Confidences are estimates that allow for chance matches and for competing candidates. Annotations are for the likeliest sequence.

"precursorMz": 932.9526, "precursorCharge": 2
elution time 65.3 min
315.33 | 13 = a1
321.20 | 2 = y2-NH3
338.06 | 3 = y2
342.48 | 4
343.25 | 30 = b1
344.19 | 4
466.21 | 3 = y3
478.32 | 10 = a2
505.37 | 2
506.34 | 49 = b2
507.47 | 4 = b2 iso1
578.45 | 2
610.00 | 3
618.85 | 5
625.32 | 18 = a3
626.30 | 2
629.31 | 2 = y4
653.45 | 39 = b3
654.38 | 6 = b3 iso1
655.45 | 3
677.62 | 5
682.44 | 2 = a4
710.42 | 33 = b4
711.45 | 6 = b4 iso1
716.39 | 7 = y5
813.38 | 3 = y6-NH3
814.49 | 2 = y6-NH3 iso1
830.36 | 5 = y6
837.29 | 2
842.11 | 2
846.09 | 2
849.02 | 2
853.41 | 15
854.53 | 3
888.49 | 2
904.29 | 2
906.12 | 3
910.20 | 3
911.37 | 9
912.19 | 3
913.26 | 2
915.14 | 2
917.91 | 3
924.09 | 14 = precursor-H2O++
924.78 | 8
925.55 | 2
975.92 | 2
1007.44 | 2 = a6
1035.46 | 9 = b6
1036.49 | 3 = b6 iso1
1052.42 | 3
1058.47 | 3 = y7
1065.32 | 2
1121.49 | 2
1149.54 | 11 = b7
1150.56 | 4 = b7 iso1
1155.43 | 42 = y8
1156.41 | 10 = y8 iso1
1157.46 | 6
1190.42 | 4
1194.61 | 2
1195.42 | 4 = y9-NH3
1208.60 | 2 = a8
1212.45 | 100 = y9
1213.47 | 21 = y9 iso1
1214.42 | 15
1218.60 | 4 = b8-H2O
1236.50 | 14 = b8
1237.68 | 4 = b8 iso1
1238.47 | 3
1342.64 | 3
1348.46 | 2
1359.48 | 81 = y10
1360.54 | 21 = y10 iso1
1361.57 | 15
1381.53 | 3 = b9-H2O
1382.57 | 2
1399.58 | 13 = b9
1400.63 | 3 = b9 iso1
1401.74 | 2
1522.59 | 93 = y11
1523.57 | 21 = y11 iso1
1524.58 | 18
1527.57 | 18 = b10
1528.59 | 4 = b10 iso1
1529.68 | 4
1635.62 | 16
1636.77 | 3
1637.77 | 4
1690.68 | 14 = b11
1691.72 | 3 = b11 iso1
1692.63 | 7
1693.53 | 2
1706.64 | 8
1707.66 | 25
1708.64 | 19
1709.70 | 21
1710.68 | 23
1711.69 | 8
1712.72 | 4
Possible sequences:
* (+229.16)-LYFGPC(+125.05)NSYQYR | near certain, 99%
Molecular formula: C84[13C]4H122N19[15N]O23S; Precursor error: +4.8 ppm; Cleavages seen: 11 of 11; Protein match: Dimethylaniline monooxygenase [N-oxide-forming] 2 (Fmo2, Q8K2I3); Position in protein: 463-474; Taxon: Mus musculus; Stretches of unproven order: none

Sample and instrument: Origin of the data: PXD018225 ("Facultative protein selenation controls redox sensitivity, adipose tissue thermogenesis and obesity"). The sample was obtained from Mus musculus. The peptides result from digestion with trypsin. Instrument used: LTQ Orbitrap Velos. Fragmentation used: CID. Fragment m/z values are accurate only to about 0.5.